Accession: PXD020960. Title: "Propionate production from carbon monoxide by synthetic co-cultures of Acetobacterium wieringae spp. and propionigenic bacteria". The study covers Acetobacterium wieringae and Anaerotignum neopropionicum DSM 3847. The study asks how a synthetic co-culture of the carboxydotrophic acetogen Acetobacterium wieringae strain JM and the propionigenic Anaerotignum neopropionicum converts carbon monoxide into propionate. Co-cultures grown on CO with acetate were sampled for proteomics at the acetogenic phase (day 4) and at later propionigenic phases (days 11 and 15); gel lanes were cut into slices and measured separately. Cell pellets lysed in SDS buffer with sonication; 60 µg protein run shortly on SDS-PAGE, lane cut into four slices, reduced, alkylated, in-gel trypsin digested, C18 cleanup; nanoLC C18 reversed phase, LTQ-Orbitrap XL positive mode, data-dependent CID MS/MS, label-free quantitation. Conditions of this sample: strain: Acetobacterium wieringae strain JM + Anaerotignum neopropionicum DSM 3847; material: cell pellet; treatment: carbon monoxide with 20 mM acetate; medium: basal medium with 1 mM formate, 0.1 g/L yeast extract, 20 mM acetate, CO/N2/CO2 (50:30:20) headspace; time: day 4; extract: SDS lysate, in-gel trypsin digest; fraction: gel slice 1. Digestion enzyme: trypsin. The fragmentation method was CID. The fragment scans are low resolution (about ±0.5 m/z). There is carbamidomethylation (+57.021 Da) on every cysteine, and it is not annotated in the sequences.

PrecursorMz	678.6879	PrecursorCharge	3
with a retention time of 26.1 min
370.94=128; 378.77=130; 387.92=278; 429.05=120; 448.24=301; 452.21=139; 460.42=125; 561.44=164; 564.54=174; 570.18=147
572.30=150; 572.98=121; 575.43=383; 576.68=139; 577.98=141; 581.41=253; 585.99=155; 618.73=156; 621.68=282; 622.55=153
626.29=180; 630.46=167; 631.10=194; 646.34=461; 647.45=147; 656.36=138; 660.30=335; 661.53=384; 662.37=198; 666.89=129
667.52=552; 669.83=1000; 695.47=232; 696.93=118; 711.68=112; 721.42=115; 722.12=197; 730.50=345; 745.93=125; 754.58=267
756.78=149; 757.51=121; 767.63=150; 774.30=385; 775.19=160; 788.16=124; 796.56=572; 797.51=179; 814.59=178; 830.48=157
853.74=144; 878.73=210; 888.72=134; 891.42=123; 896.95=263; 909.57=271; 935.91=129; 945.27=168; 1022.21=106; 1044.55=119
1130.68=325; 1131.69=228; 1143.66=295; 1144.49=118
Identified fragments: y4 (460.42); y5 (575.43); y6 (646.34); y7 (774.30); y13++ (745.93); y14++ (796.56); b10++ (581.41); b11++ (631.10); b13++ (730.50); y6 iso1 (647.45); y7 iso1 (775.19)
Suggested sequence: ELTVTFNKEVVQADAQNK
Confidence: probable
Formula: C88H144N24O31 | Precursor mass error: -0.5 ppm | Intensity explained: 23% | Bonds covered: 7 of 17 | From protein: Clostridial hydrophobic W (FXB42_07820, A0A5D0WNU2) | Residues: 570-587 | Organism: Acetobacterium wieringae | Neutral mass: 2033.042 Da | Residues the ladder does not order: E1-V4, F6-V10, A15-K18